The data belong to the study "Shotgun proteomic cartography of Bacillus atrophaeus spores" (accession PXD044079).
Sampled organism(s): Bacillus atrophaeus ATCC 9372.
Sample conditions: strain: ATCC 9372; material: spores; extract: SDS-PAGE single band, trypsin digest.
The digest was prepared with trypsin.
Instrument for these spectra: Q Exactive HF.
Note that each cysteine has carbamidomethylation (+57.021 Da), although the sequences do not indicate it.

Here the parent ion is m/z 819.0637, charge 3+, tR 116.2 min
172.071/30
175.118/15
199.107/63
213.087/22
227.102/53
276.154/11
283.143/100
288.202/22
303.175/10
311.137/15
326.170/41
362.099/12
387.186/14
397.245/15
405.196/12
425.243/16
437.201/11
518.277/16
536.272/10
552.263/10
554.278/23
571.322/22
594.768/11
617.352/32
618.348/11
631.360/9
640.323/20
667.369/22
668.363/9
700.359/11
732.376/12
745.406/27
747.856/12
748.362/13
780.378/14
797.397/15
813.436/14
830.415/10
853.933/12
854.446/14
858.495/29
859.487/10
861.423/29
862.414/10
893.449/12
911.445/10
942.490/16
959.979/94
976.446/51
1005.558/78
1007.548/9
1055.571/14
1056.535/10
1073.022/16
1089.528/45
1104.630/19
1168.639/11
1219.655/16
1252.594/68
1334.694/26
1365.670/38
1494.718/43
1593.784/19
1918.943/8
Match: YFPEPDLVELYIDEDWKQR (0.99)
PTMs: none | Monoisotopic mass: 2454.1743 Da | Error: -2.1 ppm | Explained intensity: 58% | Species: Bacillus atrophaeus | Order not fixed by the main ion series: Y1-F2, P3-E4, W16-K17
Peak identities:
172.071/30 <?>
175.118/15 <y1>
199.107/63 <internal PE-CO>
213.087/22 <internal PD>
227.102/53 <internal PE>
276.154/11 <?>
283.143/100 <a2>
288.202/22 <?>
303.175/10 <y2>
311.137/15 <b2>
326.170/41 <internal PDL>
362.099/12 <?>
387.186/14 <?>
397.245/15 <?>
405.196/12 <?>
425.243/16 <?>
437.201/11 <?>
518.277/16 <?>
536.272/10 <?>
552.263/10 <internal PEPDL>
554.278/23 <internal PDLVE>
571.322/22 <?>
594.768/11 <?>
617.352/32 <y4>
618.348/11 <?>
631.360/9 <?>
640.323/20 <?>
667.369/22 <?>
668.363/9 <?>
700.359/11 <?>
732.376/12 <y5>
745.406/27 <?>
747.856/12 <y11 2+>
748.362/13 <y11 2+ 13C>
780.378/14 <?>
797.397/15 <y12 2+>
813.436/14 <?>
830.415/10 <?>
853.933/12 <y13 2+>
854.446/14 <?>
858.495/29 <?>
859.487/10 <?>
861.423/29 <y6>
862.414/10 <?>
893.449/12 <?>
911.445/10 <y14 2+>
942.490/16 <?>
959.979/94 <y15 2+>
976.446/51 <y7>
1005.558/78 <?>
1007.548/9 <?>
1055.571/14 <?>
1056.535/10 <?>
1073.022/16 <y17 2+>
1089.528/45 <y8>
1104.630/19 <?>
1168.639/11 <?>
1219.655/16 <?>
1252.594/68 <y9>
1334.694/26 <?>
1365.670/38 <y10>
1494.718/43 <y11>
1593.784/19 <y12>
1918.943/8 <y15>
Another precursor seems to contribute: GNMDDVFINIIEEK [z=2] - b2 172.071 | y2 276.154 | y3 405.196 | y4 518.277 | y5 631.360 | y6 745.406 | y7 858.495 | y8 1005.558 | y9 1104.630 | y10 1219.655